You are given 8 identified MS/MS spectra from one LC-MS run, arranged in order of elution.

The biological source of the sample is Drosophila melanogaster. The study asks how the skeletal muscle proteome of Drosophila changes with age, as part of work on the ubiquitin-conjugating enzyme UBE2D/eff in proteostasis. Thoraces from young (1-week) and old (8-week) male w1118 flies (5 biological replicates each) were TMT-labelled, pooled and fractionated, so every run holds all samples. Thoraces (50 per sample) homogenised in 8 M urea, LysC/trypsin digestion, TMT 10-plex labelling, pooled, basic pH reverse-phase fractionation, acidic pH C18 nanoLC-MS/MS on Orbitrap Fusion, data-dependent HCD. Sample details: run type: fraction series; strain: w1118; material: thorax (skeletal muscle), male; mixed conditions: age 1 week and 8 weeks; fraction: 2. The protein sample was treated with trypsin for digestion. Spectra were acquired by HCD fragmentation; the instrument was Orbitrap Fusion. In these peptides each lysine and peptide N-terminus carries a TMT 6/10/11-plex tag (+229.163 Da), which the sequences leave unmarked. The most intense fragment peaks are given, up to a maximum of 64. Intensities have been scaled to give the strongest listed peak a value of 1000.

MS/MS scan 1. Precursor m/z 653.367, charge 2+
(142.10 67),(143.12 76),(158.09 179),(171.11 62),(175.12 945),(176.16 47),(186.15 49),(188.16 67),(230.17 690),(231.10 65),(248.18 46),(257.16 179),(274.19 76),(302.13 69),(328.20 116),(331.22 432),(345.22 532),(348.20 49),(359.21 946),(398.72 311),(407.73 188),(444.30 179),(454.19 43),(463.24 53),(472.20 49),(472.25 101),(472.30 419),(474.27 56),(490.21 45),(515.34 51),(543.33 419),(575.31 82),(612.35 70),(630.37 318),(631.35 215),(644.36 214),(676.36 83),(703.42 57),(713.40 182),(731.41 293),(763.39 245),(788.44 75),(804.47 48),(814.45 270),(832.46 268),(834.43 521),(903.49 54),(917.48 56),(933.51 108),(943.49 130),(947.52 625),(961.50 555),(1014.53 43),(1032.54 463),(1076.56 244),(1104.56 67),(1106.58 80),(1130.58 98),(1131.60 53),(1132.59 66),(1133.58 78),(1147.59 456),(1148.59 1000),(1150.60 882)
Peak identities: y1 175.12, y2 274.19, y3 345.22, y4 474.27, y5 575.31, y6 676.36, y7 763.39, y8 834.43, y9 947.52, b1 359.21, b2 472.30, b3 543.33, b4 630.37, b5 731.41, b6 832.46, b7 961.50, b8 1032.54, b9 1131.60, y1-17 158.09, y2-17 257.16, y3-17 328.20, b4-18 612.35, b5-18 713.40, b6-18 814.45, b7-18 943.49, b8-18 1014.53, a1 331.22, a2 444.30, a3 515.34, a5 703.42, a6 804.47, a7 933.51, prec-18^2 644.36, int AV-28 143.12, int AV 171.11, int TE 231.10, int TEA 302.13, tag ion 230.17
Candidate peptides:
1. EIASTTEAVR	0.90
Elemental formula: C52[13C]4H97N14[15N]O20
Bonds covered: 9 of 9
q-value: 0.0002
Source protein: Karst, isoform E (kst, A8JNJ6)
Protein's organism: Drosophila melanogaster
Precursor neutral mass: 1304.719 Da

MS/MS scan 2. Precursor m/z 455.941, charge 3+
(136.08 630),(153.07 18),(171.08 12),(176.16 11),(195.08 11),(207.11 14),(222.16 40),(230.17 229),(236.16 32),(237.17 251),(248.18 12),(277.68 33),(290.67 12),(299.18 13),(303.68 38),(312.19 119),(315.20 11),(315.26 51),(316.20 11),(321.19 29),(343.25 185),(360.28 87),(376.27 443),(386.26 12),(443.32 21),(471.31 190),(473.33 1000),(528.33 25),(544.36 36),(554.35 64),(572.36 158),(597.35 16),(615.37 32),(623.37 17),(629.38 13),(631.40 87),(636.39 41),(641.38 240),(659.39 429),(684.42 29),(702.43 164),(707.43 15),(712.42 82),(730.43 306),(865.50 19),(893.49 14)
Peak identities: y1 376.27, y2 473.33, y2^2 237.17, y3 636.39, y4 707.43, b1 343.25, b2 471.31, b3 572.36, b4 659.39, b5 730.43, b6 893.49, b3-18 554.35, b4-18 641.38, b5-18 712.42, a1 315.26, a2 443.32, a3 544.36, a4 631.40, a5 702.43, a6 865.50, imm. Y 136.08, tag ion 230.17
Candidate peptides:
1. LQTSAYPK	0.99
Elemental formula: C57[13C]8H106N12[15N]2O17
Bonds covered: 7 of 7
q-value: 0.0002
Source protein: Apolipoprotein lipid transfer particle (Apoltp, Q7KTG2)
Protein's organism: Drosophila melanogaster
Precursor neutral mass: 1364.801 Da

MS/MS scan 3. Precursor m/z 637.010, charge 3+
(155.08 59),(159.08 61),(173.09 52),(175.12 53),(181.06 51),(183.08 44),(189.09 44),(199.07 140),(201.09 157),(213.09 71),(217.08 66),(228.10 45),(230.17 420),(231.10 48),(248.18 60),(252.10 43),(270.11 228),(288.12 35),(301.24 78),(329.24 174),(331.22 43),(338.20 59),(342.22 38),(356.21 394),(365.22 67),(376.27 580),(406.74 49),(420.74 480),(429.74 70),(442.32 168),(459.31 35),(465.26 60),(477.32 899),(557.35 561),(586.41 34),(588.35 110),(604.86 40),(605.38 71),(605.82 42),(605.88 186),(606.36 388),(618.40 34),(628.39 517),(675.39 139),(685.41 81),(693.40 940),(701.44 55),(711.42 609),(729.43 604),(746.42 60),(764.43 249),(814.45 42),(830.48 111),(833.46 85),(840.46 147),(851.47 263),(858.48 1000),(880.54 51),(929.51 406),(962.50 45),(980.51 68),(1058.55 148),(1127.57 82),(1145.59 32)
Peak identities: y1 376.27, y2 477.32, y3 606.36, y4 693.40, y5 764.43, y6 851.47, y7 980.51, b1 329.24, b2 442.32, b3 557.35, b4 628.39, b5 729.43, b6 858.48, b7 929.51, b8 1058.55, b9 1145.59, y2-18 459.31, y3-18 588.35, y4-18 675.39, y4-18^2 338.20, y5-18 746.42, y6-18 833.46, y7-18 962.50, b5-18 711.42, b6-18 840.46, b9-18 1127.57, a1 301.24, a5 701.44, a6 830.48, int AT-18 155.08, int SA 159.08, int AT 173.09, int EA-18 183.08, int ES-28 189.09, int ES-18 199.07, int EA 201.09, int TE-18 213.09, int ES 217.08, int TE 231.10, int DAT-18 270.11, int DAT 288.12, tag ion 230.17
Candidate peptides:
1. VIDATEAESASETK	0.99
Elemental formula: C75[13C]8H139N17[15N]2O31
Bonds covered: 13 of 13
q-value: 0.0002
Source protein: Neurobeachin (rg, Q9W4E2)
Protein's organism: Drosophila melanogaster
Precursor neutral mass: 1908.008 Da

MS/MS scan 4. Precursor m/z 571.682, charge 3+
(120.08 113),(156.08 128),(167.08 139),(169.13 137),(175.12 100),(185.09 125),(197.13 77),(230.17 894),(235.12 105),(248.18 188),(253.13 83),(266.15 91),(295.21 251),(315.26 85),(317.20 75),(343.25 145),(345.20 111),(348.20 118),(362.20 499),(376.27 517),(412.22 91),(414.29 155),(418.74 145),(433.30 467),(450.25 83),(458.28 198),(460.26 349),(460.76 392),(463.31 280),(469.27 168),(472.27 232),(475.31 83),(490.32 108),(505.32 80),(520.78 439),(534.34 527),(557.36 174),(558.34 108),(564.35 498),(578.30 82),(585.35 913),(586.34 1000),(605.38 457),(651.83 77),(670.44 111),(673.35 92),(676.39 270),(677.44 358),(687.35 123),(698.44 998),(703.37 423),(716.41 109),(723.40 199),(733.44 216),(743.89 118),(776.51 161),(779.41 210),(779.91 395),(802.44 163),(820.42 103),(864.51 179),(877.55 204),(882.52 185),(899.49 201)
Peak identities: y1 376.27, y2 463.31, y3 564.35, y4 677.44, y5 776.51, y6 877.55, b1 345.20, b2 458.28, b3 586.34, b4 723.40, b4^2 362.20, b5^2 418.74, b6^2 469.27, b6-18^2 460.26, a1 317.20, a3 558.34, tag ion 230.17, b6-18^2 M+1 460.76
Candidate peptides:
1. DIQHLTVLTSK	0.99
Elemental formula: C71[13C]8H135N17[15N]2O22
Bonds covered: 10 of 10
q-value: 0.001
Source protein: Neuroendocrine convertase 2 (amon, Q9VBC7)
Protein's organism: Drosophila melanogaster
Precursor neutral mass: 1712.024 Da

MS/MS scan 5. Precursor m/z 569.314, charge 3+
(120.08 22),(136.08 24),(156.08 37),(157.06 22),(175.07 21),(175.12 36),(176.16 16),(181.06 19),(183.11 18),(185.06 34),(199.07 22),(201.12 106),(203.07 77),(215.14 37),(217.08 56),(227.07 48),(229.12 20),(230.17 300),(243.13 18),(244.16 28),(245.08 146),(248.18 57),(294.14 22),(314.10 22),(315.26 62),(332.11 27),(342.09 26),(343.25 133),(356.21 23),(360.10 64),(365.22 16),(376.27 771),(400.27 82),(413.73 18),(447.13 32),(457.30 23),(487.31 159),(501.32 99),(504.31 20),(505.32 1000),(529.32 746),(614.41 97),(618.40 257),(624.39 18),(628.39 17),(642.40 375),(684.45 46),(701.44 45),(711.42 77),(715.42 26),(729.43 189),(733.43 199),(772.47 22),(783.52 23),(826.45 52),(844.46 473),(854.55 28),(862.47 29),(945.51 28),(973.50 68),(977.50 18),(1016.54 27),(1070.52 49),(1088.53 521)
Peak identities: y1 376.27, y2 505.32, y3 618.40, y4 733.43, y5 862.47, y6 977.50, b1 343.25, b2 400.27, b3 529.32, b4 642.40, b5 729.43, b6 844.46, b7 973.50, b8 1088.53, y2-18 487.31, y2-18^2 244.16, y4-18 715.42, b4-18 624.39, b5-18 711.42, b6-18 826.45, b8-18 1070.52, a1 315.26, a3 501.32, a4 614.41, a5 701.44, a7 945.51, int SD-28 175.07, int LS-18 183.11, int SD-18 185.06, int LS 201.12, int SD 203.07, int EL-28 215.14, int DE-28 217.08, int DE-18 227.07, int DL 229.12, int EL 243.13, int DE 245.08, int SDE-18 314.10, int SDE 332.11, int DED-18 342.09, int DED 360.10, int SDED 447.13, tag ion 230.17
Candidate peptides:
1. IGELSDEDLEK	0.99
Elemental formula: C68[13C]8H126N14[15N]2O27
Bonds covered: 10 of 10
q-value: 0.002
Source protein: Dual specificity mitogen-activated protein kinase kinase dSOR1 (Dsor1, Q24324)
Protein's organism: Drosophila melanogaster
Precursor neutral mass: 1704.920 Da

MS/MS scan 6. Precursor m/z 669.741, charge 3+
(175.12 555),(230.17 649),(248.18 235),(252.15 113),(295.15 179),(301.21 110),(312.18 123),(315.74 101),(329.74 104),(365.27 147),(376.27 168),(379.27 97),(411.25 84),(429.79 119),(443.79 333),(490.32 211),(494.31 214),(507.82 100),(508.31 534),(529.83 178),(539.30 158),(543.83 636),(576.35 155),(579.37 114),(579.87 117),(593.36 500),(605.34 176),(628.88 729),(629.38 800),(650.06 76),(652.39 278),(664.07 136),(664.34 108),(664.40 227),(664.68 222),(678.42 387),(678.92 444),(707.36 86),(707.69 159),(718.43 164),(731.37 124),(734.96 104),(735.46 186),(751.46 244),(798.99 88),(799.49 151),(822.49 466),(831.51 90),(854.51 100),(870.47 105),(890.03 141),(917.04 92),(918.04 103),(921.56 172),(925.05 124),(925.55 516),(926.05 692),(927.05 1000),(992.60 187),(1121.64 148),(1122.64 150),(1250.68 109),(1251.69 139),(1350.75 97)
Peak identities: y1 175.12, y2 312.18, y3 411.25, y4 539.30, y5 652.39, y6 751.46, y7 822.49, y8 921.56, y9 992.60, y10 1121.64, y11 1250.68, b1 301.21, b2^2 329.74, b3^2 379.27, b4^2 443.79, b5^2 508.31, b6^2 543.83, b7^2 593.36, b8^2 628.88, b9^2 678.42, b10^2 734.96, b11^2 798.99, y2-17 295.15, prec-17^3 664.07, tag ion 230.17, b8^2 M+1 629.38, prec-17^3 M+1 664.40, b9^2 M+1 678.92, b11^2 M+1 799.49, y10 M+1 1122.64, y11 M+1 1251.69
Candidate peptides:
1. AKVEEAVAVLQVHR	0.99
Elemental formula: C84[13C]8H157N23[15N]2O24
Bonds covered: 13 of 13
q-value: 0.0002
Source protein: Polyadenylate-binding protein (pAbp, P21187)
Protein's organism: Drosophila melanogaster
Precursor neutral mass: 2006.201 Da

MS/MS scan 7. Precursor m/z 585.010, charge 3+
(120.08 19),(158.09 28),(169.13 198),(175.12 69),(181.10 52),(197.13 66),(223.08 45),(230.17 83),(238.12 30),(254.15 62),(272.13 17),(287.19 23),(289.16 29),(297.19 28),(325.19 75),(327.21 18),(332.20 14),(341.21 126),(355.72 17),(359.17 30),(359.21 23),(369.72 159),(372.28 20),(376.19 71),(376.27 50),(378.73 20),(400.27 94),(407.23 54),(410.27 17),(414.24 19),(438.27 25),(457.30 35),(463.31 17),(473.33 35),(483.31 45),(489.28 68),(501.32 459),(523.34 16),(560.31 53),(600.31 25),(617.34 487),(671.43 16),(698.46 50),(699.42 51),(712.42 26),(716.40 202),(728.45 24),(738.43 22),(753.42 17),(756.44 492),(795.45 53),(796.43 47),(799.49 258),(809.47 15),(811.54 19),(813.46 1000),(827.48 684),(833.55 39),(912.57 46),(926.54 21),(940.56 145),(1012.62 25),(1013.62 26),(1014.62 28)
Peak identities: y1 175.12, y3 289.16, y4 376.19, y5 489.28, y6 560.31, y7 617.34, y8 716.40, y9 813.46, y9^2 407.23, y10 926.54, b1 287.19, b2 400.27, b3 501.32, b5 699.42, b6 756.44, b7 827.48, b8 940.56, y1-17 158.09, y3-17 272.13, y4-17 359.17, y7-17 600.31, y9-18 795.45, y9-17 796.43, b3-18 483.31, b6-18 738.43, b7-18 809.47, a2 372.28, a3 473.33, a5 671.43, a6 728.45, a7 799.49, a8 912.57, int PV-28 169.13, int PV 197.13, int PVG 254.15, int PVGA 325.19, int PVGAL 438.27, tag ion 230.17
Candidate peptides:
1. GLTPTGALPVGALSGGR	0.99
Elemental formula: C74[13C]4H134N21[15N]O23
Bonds covered: 14 of 16
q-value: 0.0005
Source protein: Serine/threonine-protein phosphatase 2B catalytic subunit 1 (CanA1, P48456)
Protein's organism: Drosophila melanogaster
Precursor neutral mass: 1752.008 Da

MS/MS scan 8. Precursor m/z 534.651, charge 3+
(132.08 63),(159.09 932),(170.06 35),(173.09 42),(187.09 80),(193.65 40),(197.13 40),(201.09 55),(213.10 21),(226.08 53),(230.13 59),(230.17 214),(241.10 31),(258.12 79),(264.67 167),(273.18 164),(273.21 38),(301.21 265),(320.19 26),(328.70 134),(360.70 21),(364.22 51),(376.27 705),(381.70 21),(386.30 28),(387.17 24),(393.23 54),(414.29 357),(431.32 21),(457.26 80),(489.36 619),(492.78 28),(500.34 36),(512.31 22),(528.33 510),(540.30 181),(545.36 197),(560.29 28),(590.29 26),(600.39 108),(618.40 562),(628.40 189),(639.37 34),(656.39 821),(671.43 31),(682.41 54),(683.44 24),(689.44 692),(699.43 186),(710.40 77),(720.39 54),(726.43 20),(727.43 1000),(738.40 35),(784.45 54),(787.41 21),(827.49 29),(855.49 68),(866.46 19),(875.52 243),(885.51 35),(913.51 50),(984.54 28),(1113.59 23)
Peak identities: y1 376.27, y2 489.36, y3 618.40, y4 689.44, y5 875.52, b1 301.21, b2 414.29, b3 528.33, b4 656.39, b5 727.43, b6 913.51, b7 984.54, b8 1113.59, y3-18 600.39, y4-18 671.43, b4-17 639.37, b5-17 710.40, a1 273.21, a2 386.30, a3 500.34, a4 628.40, a5 699.43, a6 885.51, int AE-28 173.09, int AE 201.09, int AW-28 230.13, int AW 258.12, int WAE 387.17, imm. W 159.09, tag ion 230.17
Candidate peptides:
1. ALNQAWAELK	0.99
Elemental formula: C68[13C]8H122N16[15N]2O19
Bonds covered: 9 of 9
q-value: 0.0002
Source protein: Spectrin alpha chain (alpha-Spec, P13395)
Protein's organism: Drosophila melanogaster
Precursor neutral mass: 1600.931 Da